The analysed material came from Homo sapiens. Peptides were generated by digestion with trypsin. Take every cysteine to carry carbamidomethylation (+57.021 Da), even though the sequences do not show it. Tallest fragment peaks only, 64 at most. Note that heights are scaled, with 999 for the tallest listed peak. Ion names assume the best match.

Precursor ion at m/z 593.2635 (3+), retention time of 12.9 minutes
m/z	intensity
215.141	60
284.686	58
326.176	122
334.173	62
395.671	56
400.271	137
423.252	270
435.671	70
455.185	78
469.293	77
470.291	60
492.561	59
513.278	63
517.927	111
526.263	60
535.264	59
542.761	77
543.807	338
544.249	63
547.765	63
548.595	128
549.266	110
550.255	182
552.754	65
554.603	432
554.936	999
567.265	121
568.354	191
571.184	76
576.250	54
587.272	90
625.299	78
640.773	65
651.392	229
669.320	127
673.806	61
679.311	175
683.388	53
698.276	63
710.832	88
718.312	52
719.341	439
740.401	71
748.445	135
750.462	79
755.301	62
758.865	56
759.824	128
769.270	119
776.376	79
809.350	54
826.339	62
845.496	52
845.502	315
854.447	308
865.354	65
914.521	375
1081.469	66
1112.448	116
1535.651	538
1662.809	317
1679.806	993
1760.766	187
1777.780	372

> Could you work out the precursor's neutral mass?
The expression (m/z − 1.00728) × 3 evaluates to 1776.769 Da.

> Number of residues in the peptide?
The peptide has 16 residues.

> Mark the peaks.
a2 = 215.14 | y5-H3PO4 2+ = 284.69 | y3 = 400.27 | y4-H3PO4 = 469.29 | y4 = 567.27 | y5-H3PO4 = 568.35 | y12-H3PO4 2+ = 625.30 | b13-H3PO4 2+ = 640.77 | b6-H2O = 679.31 | y6-H3PO4 = 683.39 | y14-H3PO4 2+ = 719.34 | y7-H3PO4 = 740.40 | y14-NH3 2+ = 759.82 | y9-H3PO4 = 854.45 | y10 = 1081.47 | b11 = 1112.45 | y14 = 1535.65 | prec = 1777.78

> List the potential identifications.
EITSHEEGGGDVS[Phospho]PRK
P(correct): 99%
Could also be: none

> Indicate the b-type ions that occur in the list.
b11.

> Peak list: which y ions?
y3, y4, y10 and y14.